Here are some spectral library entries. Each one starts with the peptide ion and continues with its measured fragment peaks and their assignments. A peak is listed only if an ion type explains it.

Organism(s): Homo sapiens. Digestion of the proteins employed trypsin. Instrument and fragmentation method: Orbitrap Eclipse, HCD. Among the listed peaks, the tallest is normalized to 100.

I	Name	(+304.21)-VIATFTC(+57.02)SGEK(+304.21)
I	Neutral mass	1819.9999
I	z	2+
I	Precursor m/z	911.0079
peak	mass/charge	Relative intensity	Ion
1	305.214	43	intact tag
2	376.287	47	a1
3	404.282	100	b1
4	451.319	29	y1
5	489.371	6	a2
6	517.366	44	b2
7	560.408	3	a3
8	580.363	7	y2
9	588.403	35	b3
10	637.383	16	y3
11	661.456	4	a4
12	671.441	8	b4-18
13	689.451	23	b4
14	724.415	15	y4
15	818.507	5	b5-18
16	836.519	8	b5
17	884.446	15	y5
18	937.567	8	b6
19	985.492	14	y6
20	1132.557	9	y7
21	1233.607	7	y8
22	1304.645	9	y9
23	1370.699	4	b10
24	1417.729	7	y10
END
Probability correct: 99%

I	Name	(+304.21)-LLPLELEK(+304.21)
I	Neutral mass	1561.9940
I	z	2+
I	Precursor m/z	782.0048
peak	mass/charge	Relative intensity	Ion
1	183.149	8	int(LP-28)
2	211.144	9	int(LP)
3	305.214	33	intact tag
4	340.187	10	int(PLE)
5	390.303	31	a1
6	418.298	100	b1
7	451.319	32	y1
8	453.270	5	int(LPLE)
9	503.387	10	a2
10	531.382	61	b2
11	580.361	16	y2
12	582.313	6	int(PLELE)
13	693.445	14	y3
14	741.518	9	b4
15	822.489	9	y4
16	870.559	11	b5
17	983.642	5	b6
18	1032.623	46	y6
19	1112.683	6	b7
20	1145.706	10	y7
END
Probability correct: 99%

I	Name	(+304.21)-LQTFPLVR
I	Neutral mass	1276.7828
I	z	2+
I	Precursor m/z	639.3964
peak	mass/charge	Relative intensity	Ion
1	120.081	20	imm(F)
2	158.092	10	y1-17
3	175.119	100	y1
4	257.161	22	y2-17
5	305.214	25	intact tag
6	390.303	17	a1
7	418.298	38	b1
8	467.298	38	y4-17
9	484.324	29	y4
10	546.357	25	b2
11	629.393	18	b3-18
12	631.392	17	y5
13	647.405	36	b3
14	732.434	11	y6
15	776.462	12	b4-18
16	794.472	40	b4
17	860.497	26	y7
18	1004.609	12	b6
END
Probability correct: 99%